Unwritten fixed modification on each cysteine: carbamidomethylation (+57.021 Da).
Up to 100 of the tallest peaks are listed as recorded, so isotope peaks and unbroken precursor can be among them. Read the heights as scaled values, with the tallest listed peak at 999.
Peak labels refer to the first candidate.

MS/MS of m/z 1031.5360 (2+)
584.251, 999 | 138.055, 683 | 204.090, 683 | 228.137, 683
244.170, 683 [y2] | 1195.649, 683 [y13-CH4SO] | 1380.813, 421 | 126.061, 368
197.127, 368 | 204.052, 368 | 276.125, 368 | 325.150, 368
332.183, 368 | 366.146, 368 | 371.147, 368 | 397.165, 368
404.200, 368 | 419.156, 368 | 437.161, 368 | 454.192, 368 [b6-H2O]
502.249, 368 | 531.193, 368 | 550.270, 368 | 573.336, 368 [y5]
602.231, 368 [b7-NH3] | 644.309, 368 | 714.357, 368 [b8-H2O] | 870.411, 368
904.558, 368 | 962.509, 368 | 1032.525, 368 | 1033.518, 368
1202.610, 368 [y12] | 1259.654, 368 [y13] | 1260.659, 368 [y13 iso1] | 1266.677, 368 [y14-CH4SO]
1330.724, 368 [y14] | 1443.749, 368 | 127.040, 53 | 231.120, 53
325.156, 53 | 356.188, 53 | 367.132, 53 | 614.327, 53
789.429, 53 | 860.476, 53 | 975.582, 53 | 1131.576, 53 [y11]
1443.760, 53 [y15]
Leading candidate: TNGAGAFLAGAVGALM(+15.99)ADTLPK
Estimated probability: 0.90
Mods: oxidation on M16 | Bonds covered: 7 of 21 | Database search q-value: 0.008 | Organism: Vitis vinifera | Precursor neutral mass: 2061.057 Da

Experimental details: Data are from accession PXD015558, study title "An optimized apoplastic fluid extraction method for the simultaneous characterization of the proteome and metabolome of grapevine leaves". In terms of species, the sample is from Vitis vinifera. Experimental condition: material: leaf apoplastic fluid; extract: apoplastic proteins, methanol/ammonium acetate precipitated, in-gel trypsin digest. Digestion enzyme: trypsin. Mass spectrometer: TripleTOF 6600.